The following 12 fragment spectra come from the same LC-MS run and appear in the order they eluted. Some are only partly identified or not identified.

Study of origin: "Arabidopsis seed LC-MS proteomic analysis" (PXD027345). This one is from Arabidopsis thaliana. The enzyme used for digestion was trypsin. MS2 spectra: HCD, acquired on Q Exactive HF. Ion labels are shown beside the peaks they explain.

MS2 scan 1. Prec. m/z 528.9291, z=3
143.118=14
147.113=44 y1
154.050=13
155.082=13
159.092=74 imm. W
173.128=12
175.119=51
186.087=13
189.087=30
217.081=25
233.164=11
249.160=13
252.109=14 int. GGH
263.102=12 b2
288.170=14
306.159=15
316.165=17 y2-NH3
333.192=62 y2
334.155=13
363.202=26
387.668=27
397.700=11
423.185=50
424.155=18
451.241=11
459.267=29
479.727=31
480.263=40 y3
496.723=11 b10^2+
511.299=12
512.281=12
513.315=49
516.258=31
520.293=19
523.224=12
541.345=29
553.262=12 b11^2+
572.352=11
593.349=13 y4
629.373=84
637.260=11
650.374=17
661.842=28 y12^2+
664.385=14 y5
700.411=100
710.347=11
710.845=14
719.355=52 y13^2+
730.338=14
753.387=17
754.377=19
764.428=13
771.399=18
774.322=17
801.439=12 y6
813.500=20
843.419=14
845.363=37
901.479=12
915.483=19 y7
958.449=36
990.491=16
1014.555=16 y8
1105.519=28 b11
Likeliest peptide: FN[Deamidated]GGGHVNHAIFWK, 0.99

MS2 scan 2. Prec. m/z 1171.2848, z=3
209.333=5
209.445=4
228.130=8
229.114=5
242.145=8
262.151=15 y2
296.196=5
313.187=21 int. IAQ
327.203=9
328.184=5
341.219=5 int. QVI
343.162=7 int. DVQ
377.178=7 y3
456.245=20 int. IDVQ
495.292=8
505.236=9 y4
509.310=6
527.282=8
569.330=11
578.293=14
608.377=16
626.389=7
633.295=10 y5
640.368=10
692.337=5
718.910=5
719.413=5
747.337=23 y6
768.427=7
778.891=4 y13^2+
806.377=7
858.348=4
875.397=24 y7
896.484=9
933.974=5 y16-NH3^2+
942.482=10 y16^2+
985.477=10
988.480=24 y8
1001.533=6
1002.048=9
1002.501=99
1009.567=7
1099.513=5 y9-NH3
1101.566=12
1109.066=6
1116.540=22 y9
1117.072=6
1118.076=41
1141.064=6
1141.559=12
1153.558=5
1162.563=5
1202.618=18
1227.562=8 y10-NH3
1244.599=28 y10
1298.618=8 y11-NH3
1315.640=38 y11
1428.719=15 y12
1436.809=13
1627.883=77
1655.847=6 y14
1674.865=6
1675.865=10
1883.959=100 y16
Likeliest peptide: LWSGFDAQVIAQALKIDVQLAQQLQNQQDSR, 0.90

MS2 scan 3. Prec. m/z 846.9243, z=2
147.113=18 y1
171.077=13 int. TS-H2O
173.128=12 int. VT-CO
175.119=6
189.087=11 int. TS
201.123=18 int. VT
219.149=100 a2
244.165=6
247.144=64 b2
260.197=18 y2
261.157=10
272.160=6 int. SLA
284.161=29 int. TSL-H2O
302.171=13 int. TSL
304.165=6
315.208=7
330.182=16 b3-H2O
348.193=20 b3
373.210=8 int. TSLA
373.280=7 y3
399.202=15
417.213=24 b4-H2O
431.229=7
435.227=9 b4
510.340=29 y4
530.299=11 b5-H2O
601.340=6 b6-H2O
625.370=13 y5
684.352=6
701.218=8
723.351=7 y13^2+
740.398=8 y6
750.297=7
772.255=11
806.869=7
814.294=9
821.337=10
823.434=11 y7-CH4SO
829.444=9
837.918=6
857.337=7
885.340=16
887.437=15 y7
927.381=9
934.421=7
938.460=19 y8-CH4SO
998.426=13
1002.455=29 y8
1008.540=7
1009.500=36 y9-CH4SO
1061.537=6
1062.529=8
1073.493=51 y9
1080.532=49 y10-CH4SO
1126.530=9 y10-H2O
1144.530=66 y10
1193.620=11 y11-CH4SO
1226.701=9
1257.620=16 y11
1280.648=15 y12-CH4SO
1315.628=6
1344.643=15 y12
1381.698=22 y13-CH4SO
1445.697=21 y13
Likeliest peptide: FVTSLAADM[Oxidation]DDHILK with an M+1 precursor, 0.99

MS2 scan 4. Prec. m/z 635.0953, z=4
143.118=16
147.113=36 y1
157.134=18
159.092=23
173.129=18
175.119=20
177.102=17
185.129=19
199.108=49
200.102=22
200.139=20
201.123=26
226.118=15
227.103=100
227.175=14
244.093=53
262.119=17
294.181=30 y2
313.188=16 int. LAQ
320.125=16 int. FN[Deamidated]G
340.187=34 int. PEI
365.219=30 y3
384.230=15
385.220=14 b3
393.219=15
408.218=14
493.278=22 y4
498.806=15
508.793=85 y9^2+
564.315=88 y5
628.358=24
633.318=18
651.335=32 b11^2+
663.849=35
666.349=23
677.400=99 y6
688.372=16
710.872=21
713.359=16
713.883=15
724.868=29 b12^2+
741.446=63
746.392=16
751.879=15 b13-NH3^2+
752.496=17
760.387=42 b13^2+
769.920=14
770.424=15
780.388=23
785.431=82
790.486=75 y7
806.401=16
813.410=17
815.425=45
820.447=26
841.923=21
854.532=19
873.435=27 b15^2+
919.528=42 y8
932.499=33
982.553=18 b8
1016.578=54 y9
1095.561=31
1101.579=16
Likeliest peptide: KQQKQNNIFN[Deamidated]GFAPEILAQAFK with an M+2 precursor, 0.80; or something unlisted, 0.20

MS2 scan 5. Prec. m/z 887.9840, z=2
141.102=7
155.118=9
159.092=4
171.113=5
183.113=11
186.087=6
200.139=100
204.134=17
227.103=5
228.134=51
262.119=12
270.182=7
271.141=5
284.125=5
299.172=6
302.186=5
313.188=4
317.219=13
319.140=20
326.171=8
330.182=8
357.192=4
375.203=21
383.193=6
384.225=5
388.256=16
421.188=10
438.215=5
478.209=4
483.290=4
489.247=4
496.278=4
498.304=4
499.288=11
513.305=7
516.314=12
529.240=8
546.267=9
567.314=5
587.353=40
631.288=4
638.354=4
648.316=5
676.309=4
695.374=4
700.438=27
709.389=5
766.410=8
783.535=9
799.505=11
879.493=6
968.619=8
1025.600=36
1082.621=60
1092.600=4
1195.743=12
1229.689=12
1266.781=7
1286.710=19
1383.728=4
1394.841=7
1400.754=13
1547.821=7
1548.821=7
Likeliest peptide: no reliable match

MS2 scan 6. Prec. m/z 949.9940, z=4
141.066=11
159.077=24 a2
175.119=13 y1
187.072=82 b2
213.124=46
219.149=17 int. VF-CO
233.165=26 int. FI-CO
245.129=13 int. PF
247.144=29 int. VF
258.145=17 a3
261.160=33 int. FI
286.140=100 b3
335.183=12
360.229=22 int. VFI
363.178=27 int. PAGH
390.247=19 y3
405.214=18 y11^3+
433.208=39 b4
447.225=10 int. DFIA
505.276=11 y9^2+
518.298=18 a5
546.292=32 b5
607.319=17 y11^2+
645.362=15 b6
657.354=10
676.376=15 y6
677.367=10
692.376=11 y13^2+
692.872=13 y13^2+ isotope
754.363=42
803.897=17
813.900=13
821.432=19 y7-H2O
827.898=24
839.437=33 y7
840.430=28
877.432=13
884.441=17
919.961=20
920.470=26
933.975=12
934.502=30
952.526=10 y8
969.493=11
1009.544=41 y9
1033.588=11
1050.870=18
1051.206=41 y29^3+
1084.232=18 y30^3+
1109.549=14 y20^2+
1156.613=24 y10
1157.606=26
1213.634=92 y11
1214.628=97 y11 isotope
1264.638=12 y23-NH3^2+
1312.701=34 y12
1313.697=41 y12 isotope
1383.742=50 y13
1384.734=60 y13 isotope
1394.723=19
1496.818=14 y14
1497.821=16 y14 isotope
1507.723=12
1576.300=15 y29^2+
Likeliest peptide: GEVFIVPAGHPFTILSQ[Deamidated]DQDFIAVGFGIYATNSKR with an M+1 precursor, 0.40; or GEVFIVPAGHPFTILSQDQ[Deamidated]DFIAVGFGIYATNSKR with an M+1 precursor, 0.40; or GEVFIVPAGHPFTILSQDQDFIAVGFGIYATNSKR with an M+2 precursor, 0.05
Deamidation and a 13C precursor both add about 1 Da.

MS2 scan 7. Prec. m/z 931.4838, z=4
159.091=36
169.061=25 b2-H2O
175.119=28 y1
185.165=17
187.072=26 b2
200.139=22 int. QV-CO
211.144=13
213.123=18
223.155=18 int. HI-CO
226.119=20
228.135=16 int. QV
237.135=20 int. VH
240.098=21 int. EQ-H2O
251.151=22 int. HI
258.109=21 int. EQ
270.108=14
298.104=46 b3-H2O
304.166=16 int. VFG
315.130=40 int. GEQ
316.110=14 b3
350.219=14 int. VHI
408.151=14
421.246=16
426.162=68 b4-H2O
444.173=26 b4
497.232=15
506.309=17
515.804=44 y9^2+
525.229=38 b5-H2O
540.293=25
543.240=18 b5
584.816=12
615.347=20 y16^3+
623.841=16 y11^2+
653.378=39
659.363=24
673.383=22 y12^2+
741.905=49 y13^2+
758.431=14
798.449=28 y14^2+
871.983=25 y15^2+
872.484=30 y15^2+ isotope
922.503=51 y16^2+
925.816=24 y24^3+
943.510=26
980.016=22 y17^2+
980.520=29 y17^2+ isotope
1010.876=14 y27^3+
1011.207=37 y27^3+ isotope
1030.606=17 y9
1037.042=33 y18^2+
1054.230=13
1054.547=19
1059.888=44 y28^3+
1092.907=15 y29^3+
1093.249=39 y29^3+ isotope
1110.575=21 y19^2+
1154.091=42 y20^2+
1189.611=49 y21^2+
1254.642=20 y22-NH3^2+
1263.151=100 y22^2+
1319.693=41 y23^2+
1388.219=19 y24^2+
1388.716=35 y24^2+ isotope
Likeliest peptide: EGEQVFGVVHIFASFNDTFIHVTDLSGRETLVR with an M+3 precursor, 0.99

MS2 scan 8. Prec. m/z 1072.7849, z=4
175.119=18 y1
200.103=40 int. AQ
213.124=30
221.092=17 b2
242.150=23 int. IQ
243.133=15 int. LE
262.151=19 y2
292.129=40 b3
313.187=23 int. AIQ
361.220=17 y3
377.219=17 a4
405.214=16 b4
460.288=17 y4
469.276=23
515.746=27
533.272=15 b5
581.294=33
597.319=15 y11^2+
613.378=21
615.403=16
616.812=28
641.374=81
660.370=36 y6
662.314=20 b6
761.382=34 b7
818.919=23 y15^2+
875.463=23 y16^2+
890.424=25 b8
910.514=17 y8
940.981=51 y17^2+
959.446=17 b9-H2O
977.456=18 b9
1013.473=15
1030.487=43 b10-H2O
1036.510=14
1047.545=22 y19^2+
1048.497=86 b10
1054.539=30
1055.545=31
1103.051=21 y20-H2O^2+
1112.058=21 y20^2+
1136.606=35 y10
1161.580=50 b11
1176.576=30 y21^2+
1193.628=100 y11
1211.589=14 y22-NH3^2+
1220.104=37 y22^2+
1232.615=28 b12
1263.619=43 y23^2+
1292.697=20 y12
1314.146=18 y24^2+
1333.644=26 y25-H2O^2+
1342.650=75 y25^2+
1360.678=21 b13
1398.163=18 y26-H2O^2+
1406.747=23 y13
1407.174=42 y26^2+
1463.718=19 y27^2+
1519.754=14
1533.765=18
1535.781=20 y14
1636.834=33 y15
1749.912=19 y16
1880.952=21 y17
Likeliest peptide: YGAIQEVESAIAQLEGTSSEENVMLTENVGPEHIAEVVSR with an M+2 precursor, 0.99

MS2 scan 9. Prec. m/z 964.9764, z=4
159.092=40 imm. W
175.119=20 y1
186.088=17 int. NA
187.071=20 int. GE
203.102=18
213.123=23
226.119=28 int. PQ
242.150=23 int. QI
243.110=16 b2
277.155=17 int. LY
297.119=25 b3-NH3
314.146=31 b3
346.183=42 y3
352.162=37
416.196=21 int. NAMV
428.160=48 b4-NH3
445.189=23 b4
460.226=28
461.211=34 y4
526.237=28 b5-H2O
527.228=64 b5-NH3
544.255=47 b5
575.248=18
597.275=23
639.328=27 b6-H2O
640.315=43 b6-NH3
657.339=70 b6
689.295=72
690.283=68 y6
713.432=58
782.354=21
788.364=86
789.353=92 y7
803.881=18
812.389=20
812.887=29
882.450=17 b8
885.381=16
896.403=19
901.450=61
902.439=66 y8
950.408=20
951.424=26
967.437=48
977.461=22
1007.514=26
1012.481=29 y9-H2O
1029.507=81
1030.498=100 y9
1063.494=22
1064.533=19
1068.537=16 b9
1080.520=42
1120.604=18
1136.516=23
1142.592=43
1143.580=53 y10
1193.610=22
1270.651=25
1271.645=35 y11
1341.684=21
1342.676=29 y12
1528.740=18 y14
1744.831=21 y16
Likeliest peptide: QNAMVLPQWNANANAILYVTDGEAQIQIVNDN[Deamidated]GNR with an M+1 precursor, 0.50; or QNAMVLPQWNAN[Deamidated]ANAILYVTDGEAQIQIVNDN[Deamidated]GNR, 0.05; or QNAMVLPQWNANAN[Deamidated]AILYVTDGEAQIQIVNDN[Deamidated]GNR, 0.05; or QNAMVLPQWN[Deamidated]ANANAILYVTDGEAQIQIVNDN[Deamidated]GNR, 0.05; or something unlisted, 0.35

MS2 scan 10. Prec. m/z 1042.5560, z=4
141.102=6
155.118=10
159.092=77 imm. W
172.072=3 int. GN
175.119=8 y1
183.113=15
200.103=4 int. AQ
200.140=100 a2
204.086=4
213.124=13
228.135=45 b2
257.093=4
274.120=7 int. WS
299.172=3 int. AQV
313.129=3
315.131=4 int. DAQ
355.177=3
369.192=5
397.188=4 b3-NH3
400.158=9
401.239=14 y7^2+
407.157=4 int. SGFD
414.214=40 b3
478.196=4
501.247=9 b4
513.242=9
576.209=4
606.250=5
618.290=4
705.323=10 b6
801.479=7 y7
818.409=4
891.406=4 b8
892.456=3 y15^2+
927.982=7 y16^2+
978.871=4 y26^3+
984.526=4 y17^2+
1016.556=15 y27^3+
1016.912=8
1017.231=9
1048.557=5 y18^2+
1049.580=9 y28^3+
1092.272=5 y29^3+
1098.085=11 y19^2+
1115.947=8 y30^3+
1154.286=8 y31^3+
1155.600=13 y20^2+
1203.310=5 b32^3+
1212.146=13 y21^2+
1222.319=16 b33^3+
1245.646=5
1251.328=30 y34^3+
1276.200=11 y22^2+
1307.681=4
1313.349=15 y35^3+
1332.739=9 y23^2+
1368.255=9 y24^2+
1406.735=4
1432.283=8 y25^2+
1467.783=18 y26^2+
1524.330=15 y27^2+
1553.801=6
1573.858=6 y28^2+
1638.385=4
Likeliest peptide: NLWSGFDAQVIAQALKIDVQLAQQLQNQQDSRGNIVR with an M+2 precursor, 0.90; or NLWSGFDAQ[Deamidated]VIAQALKIDVQLAQQLQNQQDSRGNIVR with an M+1 precursor, 0.10
Deamidation and a 13C precursor both add about 1 Da.

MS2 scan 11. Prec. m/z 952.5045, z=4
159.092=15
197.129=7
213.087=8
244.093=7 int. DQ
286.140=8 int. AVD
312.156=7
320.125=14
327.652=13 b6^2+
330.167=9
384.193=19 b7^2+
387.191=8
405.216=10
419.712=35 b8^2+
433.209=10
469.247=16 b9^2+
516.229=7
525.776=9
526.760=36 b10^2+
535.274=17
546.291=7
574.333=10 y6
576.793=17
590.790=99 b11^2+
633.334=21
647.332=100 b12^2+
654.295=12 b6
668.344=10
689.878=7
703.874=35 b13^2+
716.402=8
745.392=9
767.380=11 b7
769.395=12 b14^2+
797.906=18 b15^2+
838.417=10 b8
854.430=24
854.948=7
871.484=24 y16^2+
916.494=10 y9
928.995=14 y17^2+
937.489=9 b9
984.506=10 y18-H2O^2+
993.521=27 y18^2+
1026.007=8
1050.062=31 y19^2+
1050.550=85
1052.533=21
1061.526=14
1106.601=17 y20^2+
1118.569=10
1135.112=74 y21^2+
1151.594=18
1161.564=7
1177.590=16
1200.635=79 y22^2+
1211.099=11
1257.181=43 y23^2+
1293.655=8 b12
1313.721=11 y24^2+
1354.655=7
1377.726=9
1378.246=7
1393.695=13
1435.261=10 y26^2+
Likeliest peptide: SRGDTHLAVDQLIMGLLEDSQIRDLLNEVGVATAR with an M+1 precursor, 0.90

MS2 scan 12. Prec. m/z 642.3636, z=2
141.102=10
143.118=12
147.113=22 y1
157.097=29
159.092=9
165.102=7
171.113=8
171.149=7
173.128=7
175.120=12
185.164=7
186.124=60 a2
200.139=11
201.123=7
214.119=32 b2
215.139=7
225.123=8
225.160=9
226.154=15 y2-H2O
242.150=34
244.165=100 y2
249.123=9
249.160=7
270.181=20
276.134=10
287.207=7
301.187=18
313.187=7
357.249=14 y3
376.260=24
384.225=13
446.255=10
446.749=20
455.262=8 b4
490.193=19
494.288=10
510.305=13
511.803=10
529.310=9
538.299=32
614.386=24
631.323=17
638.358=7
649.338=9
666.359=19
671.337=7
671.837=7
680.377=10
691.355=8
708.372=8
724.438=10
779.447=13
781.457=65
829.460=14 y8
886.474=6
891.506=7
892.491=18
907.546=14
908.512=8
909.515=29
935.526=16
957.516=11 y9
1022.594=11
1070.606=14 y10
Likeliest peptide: [Carbamidomethyl]-GVLQGNAMVLPK, 0.65; or something unlisted, 0.35